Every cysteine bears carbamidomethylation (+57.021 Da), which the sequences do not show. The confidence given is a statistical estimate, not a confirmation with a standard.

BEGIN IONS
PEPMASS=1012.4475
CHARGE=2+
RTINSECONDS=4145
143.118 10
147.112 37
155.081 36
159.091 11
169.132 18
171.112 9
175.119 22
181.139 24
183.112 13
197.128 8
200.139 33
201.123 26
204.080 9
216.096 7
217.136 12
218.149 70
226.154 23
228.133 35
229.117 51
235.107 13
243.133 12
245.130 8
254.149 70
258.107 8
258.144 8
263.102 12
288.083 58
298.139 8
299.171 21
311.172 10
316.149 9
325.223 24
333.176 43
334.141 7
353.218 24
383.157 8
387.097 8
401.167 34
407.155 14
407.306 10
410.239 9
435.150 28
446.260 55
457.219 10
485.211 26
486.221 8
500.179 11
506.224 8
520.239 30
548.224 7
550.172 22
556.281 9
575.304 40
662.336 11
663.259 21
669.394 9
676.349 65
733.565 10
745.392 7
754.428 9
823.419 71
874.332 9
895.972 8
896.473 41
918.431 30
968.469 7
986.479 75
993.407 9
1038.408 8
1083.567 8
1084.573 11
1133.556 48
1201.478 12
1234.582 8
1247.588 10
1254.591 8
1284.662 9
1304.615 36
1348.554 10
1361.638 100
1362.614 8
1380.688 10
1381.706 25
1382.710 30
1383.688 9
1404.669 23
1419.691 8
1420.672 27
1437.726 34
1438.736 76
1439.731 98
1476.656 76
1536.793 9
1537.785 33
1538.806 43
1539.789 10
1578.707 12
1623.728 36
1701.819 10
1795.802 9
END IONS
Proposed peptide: LN(deam)GDFDGGNFYFTELDAK 0.99
Modified residues: deamidation on N2; Chemical formula: C92H126N20O32; Calculated monoisotopic mass: 2022.8847 Da; Backbone bonds with an ion: 15 of 17; Protein match: Prolyl 3-hydroxylase 1 (P3H1, Q32P28); Protein positions: 618-635; Neutral mass: 2022.880 Da; Residues whose order the peaks leave open: L1-N2, G3-D4
Ion assignments:
147.112  y1+
200.139  y2-H2O+
201.123  a2+
218.149  y2+
229.117  b2+
235.107  int(DF-CO)
243.133  int(EL)
258.144  a3+
263.102  int(DF)
288.083  int(N(deam)GD)
316.149  y3-NH3+
333.176  y3+
383.157  b4-H2O+
401.167  b4+
435.150  int(N(deam)GDF)
446.260  y4+
575.304  y5+
663.259  b6+
676.349  y6+
823.419  y7+
968.469  y8-H2O+
986.479  y8+
1038.408  b10+
1133.556  y9+
1201.478  b11+
1247.588  y10+
1304.615  y11+
1348.554  b12+
1361.638  y12+
1476.656  y13+
1623.728  y14+

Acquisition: Sample: Homo sapiens. Experimental condition: strain: HCA2-hTert; material: primary fibroblasts; genotype: ATG7 knockout; treatment: heavy SILAC labeling (13C6 Arg, 13C6 Lys); time: 2 days of labeling; medium: SILAC MEM with 15% dialyzed FBS; setting: confluent quiescent culture. Frag. method: HCD.